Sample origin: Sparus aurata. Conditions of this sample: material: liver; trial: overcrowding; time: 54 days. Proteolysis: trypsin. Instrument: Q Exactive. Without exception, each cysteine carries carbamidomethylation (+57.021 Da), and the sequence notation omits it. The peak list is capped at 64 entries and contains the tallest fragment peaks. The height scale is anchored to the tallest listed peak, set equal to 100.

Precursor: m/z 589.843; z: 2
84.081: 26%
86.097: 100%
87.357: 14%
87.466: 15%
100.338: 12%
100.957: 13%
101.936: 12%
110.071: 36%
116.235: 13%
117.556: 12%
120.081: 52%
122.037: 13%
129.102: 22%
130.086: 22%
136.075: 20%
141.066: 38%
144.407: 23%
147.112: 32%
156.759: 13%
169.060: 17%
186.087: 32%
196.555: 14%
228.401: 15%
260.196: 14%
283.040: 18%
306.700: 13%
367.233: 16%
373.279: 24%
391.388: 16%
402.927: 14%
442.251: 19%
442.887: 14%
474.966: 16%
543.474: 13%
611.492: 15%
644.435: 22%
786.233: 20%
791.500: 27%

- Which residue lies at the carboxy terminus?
  Lysine, K.

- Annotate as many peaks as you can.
  147.11 y1; 260.20 y2; 373.28 y3; 644.44 y6; 791.50 y7; 186.09 b2; 129.10 y1-H2O; 130.09 y1-NH3; 169.06 b2-NH3; 84.08 imm K-NH3; 86.10 imm L/I; 120.08 imm F

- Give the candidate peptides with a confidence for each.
  ANTTFSLALLK 99%